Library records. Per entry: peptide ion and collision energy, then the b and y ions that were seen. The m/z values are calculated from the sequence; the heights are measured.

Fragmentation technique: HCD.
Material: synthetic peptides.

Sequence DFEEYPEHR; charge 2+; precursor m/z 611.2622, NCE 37
175.119 [31.3] (y1)
263.103 [48.5] (b2)
269.640 [12.4] (y4^2)
312.178 [53.4] (y2)
351.172 [3.7] (y5^2)
392.145 [20.9] (b3)
441.220 [6.9] (y3)
521.188 [2.0] (b4)
538.273 [100.0] (y4)
701.337 [54.1] (y5)
830.379 [39.6] (y6)
959.422 [35.1] (y7)

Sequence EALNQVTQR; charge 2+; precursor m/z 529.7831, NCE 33
175.119 [15.2] (y1)
201.087 [39.9] (b2)
303.178 [13.1] (y2)
314.171 [4.5] (b3)
316.180 [0.6] (y5^2)
373.201 [2.8] (y6^2)
404.225 [76.3] (y3)
428.214 [4.0] (b4)
429.743 [2.5] (y7^2)
503.294 [63.3] (y4)
556.273 [1.8] (b5)
631.352 [55.5] (y5)
745.395 [100.0] (y6)
858.479 [37.5] (y7)
929.516 [3.4] (y8)

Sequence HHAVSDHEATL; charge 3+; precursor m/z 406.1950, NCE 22
132.102 [56.0] (y1)
233.150 [12.6] (y2)
275.125 [16.4] (b2)
346.162 [8.7] (b3)
392.678 [8.5] (b7^2)
457.199 [32.6] (b8^2)
492.718 [91.8] (b9^2)
543.242 [100.0] (b10^2)
647.290 [3.6] (b6)
772.347 [5.2] (y7)

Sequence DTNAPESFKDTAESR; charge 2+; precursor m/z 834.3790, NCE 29
175.119 [5.0] (y1)
217.082 [8.6] (b2)
262.151 [22.6] (y2)
331.125 [37.6] (b3)
391.194 [2.9] (y3)
402.162 [21.3] (b4)
403.704 [0.5] (y7^2)
462.231 [3.9] (y4)
477.238 [0.3] (y8^2)
499.215 [1.2] (b5)
520.754 [7.4] (y9^2)
563.278 [25.8] (y5)
585.275 [3.9] (y10^2)
628.257 [1.1] (b6)
633.802 [88.9] (y11^2)
669.320 [23.8] (y12^2)
678.305 [19.8] (y6)
715.289 [0.9] (b7)
726.342 [12.9] (y13^2)
776.866 [13.3] (y14^2)
806.400 [16.9] (y7)
862.358 [0.5] (b8)
953.469 [12.1] (y8)
1040.501 [20.6] (y9)
1105.480 [3.2] (b10)
1169.543 [10.7] (y10)
1206.527 [1.4] (b11)
1266.596 [100.0] (y11)
1277.564 [0.5] (b12)
1337.633 [6.6] (y12)
1406.607 [2.5] (b13)
1451.676 [1.9] (y13)

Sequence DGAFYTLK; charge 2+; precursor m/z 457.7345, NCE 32
147.113 [33.2] (y1)
173.056 [100.0] (b2)
244.093 [33.2] (b3)
260.197 [42.2] (y2)
336.192 [6.3] (y5^2)
361.245 [46.8] (y3)
391.161 [1.5] (b4)
524.308 [54.8] (y4)
671.376 [47.6] (y5)
742.413 [11.1] (y6)
799.435 [3.9] (y7)

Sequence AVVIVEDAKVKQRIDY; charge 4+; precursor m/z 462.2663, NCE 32
171.113 [28.7] (b2)
182.081 [5.1] (y1)
270.181 [6.4] (b3)
297.108 [0.9] (y2)
374.221 [2.7] (y9^3)
383.265 [1.5] (b4)
411.727 [0.7] (y6^2)
412.563 [0.6] (y10^3)
461.261 [1.4] (y7^2)
463.271 [1.2] (b9^2)
488.600 [4.5] (y12^3)
525.309 [4.1] (y8^2)
526.295 [3.2] (y13^3)
559.317 [0.4] (y14^3)
560.827 [18.6] (y9^2)
566.293 [3.2] (y4)
618.341 [19.1] (y10^2)
640.882 [0.5] (b12^2)
682.862 [47.3] (y11^2)
694.352 [7.0] (y5)
732.396 [100.0] (y12^2)
788.938 [17.3] (y13^2)
822.447 [10.7] (y6)
921.515 [9.2] (y7)
1049.610 [2.3] (y8)
1120.647 [1.2] (y9)
1235.674 [1.4] (y10)

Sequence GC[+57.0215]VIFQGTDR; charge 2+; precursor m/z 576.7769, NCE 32
175.119 [14.4] (y1)
218.059 [75.0] (b2)
290.146 [1.9] (y2)
317.128 [49.1] (b3)
362.175 [2.1] (y6^2)
391.194 [2.9] (y3)
418.717 [0.2] (y7^2)
430.212 [5.6] (b4)
448.215 [26.7] (y4)
468.251 [0.3] (y8^2)
576.274 [40.7] (y5)
577.280 [13.2] (b5)
705.339 [2.0] (b6)
723.342 [100.0] (y6)
836.426 [82.5] (y7)
935.495 [38.6] (y8)

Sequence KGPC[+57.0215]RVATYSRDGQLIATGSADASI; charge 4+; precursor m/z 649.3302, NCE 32
132.102 [48.8] (y1)
186.124 [2.8] (b2)
219.134 [100.0] (y2)
290.171 [4.9] (y3)
349.692 [2.4] (b6^2)
526.260 [13.9] (b14^3)
563.955 [43.5] (b15^3)
601.649 [65.0] (b16^3)
625.328 [77.9] (b17^3)
659.011 [33.8] (b18^3)
678.018 [21.2] (b19^3)
696.346 [12.1] (b12^2)
707.029 [20.6] (b20^3)
724.857 [4.5] (b13^2)
730.708 [4.4] (b21^3)
769.050 [53.5] (b22^3)
781.394 [4.5] (y16^2)
788.886 [15.5] (b14^2)
845.428 [60.9] (b15^2)
901.970 [83.9] (b16^2)
937.489 [67.1] (b17^2)
988.013 [14.3] (b18^2)
1016.523 [21.6] (b19^2)
1060.039 [7.8] (b20^2)
1095.558 [6.1] (b21^2)
1153.071 [22.0] (b22^2)

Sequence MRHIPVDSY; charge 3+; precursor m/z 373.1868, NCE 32
182.081 [42.6] (y1)
213.108 [3.5] (b3^2)
269.113 [6.9] (y2)
269.650 [10.8] (b4^2)
288.149 [19.7] (b2)
318.176 [19.0] (b5^2)
367.710 [5.2] (b6^2)
425.208 [61.5] (b3)
538.292 [100.0] (b4)
635.345 [2.1] (b5)
734.413 [2.9] (b6)
849.440 [7.7] (b7)